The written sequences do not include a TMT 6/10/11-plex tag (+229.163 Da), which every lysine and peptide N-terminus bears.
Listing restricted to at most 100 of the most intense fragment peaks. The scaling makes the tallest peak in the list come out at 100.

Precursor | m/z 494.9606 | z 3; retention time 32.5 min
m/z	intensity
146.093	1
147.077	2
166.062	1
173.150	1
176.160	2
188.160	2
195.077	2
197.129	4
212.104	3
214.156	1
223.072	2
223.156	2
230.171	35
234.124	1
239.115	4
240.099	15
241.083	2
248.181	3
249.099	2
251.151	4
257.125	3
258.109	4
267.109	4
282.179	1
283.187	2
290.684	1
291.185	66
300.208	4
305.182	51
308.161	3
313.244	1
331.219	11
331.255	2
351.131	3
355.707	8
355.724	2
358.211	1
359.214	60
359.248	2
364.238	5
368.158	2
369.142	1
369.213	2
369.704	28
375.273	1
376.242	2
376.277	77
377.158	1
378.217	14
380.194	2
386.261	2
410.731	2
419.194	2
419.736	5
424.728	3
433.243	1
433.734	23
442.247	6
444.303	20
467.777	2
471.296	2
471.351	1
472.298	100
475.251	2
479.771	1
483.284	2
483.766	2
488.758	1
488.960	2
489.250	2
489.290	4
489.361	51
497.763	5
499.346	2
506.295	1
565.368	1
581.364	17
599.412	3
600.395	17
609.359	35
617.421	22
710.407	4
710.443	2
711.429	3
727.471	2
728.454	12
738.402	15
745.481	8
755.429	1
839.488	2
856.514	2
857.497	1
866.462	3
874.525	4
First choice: ELHEQQLK
Reliability: 99%
Other candidates: none found
Modifications: only the fixed ones | Chemical formula: C60[13C]8H113N15[15N]2O19 | Error: -0.5 ppm | From protein: CAP, isoform AC (CAP, A0A6M3QH40) | Residues: 1589-1596 | Protein's organism: Drosophila melanogaster | Observed mass: 1481.860 Da | Order not shown by the fragments: none
Peaks accounted for:
mz,ion
472.30,b2
376.28,y1
359.21,b1
489.36,y2
305.18,b3(2+)
609.36,b3
230.17,cleaved tag
369.70,b4(2+)
433.73,b5(2+)
617.42,y3
444.30,a2
581.36,a3
600.40,y3-NH3
738.40,b4
240.10,int EQ-H2O
728.45,y4-NH3
331.22,a1
745.48,y4
497.76,b6(2+)
710.41,a4
251.15,int LH
239.12,int HE-CO
489.29,precursor-NH3(3+)
258.11,int EQ
874.53,y5
267.11,int HE
599.41,y3-H2O
866.46,b5
424.73,b5-H2O(2+)
257.13,int QQ
489.25,b6-NH3(2+)
223.16,int LH-CO
380.19,int LHE
488.96,precursor-H2O(3+)
359.25,y1-NH3
727.47,y4-H2O
856.51,y5-H2O
249.10,int HE-H2O
506.30,y6(2+)
857.50,y5-NH3
471.35,y2-H2O
488.76,b6-H2O(2+)

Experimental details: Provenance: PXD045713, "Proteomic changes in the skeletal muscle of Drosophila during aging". Taxonomy: Drosophila melanogaster. Recorded for this sample: run type: fraction series; strain: w1118; material: thorax (skeletal muscle), male; mixed conditions: age 1 week and 8 weeks; fraction: 9. The proteins had been digested by trypsin. Run on Orbitrap Fusion, fragmented with HCD.